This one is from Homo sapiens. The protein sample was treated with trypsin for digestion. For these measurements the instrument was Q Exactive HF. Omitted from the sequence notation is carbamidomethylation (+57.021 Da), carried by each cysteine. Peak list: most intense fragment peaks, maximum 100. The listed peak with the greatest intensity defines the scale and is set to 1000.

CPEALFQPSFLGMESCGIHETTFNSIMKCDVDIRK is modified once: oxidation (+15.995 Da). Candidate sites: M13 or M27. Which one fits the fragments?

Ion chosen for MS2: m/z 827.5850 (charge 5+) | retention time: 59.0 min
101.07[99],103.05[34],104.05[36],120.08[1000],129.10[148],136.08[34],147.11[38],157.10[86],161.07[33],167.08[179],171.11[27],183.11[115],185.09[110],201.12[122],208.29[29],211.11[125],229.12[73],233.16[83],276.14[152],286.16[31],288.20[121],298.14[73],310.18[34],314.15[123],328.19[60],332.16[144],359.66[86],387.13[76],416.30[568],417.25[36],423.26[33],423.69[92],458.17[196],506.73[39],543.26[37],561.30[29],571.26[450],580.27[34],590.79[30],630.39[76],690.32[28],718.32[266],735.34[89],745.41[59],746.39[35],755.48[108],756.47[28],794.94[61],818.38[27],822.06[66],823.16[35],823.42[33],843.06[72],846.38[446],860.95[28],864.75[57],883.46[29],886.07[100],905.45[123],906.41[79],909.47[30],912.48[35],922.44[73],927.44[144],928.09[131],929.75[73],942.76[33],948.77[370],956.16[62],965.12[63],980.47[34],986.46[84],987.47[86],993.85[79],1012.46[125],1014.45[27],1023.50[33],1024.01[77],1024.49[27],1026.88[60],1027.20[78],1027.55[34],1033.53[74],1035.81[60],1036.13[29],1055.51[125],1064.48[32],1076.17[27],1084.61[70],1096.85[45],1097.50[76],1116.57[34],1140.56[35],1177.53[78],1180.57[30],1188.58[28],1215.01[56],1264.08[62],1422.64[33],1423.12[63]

y(22)(3+) at 886.07, y(15)(2+) at 922.44 and y(17)(2+) at 1055.51 will fit M27 but will not fit M13. Site assignment: M27 (CPEALFQPSFLGMESCGIHETTFNSIM(ox)KCDVDIRK).

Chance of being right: 98%
Peak labels: Q immonium at 101.07; M immonium at 104.05; F immonium at 120.08; y(1)-H2O at 129.10; y(1) at 147.11; int PS-CO at 157.10; int PS-H2O at 167.08; int LG at 171.11; int SI-H2O at 183.11; int PS at 185.09; int SI at 201.12; int DI at 229.12; int FQ at 276.14; int PEA at 298.14; int PSF-H2O at 314.15; int VDI at 328.19; int PSF at 332.16; b(3) at 387.13; y(3) at 416.30; b(4) at 458.17; a(5) at 543.26; b(5) at 571.26; y(9)(2+) at 590.79; y(5) at 630.39; b(6) at 718.32; y(6) at 745.41; a(7) at 818.38; y(21)(3+) at 843.06; b(7) at 846.38; y(22)(3+) at 886.07; y(7) at 905.45; y(15)(2+) at 922.44; y(23)(3+) at 929.75; y(24)(3+) at 948.77; y(25)(3+) at 986.46; b(9)-H2O at 1012.46; y(17)-CH4SO(2+) at 1023.50; y(17)-CH4SO(2+) isotope at 1024.01; y(8) at 1033.53; y(17)(2+) at 1055.51; y(27)(3+) at 1064.48; y(28)(3+) at 1096.85; y(19)(2+) at 1140.56; b(10) at 1177.53; y(9) at 1180.57; y(21)(2+) at 1264.08; y(24)(2+) at 1422.64